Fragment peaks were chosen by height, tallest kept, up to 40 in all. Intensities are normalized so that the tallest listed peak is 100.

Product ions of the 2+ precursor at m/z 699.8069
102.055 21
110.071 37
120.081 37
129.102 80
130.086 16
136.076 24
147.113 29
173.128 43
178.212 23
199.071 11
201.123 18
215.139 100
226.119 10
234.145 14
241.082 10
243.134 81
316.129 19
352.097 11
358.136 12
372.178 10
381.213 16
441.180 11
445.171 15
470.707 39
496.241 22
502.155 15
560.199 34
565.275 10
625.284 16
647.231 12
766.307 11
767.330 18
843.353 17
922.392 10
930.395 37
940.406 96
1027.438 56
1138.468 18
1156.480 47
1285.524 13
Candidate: no confident match

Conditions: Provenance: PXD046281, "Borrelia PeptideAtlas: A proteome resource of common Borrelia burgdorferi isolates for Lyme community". Origin (species): Borreliella burgdorferi.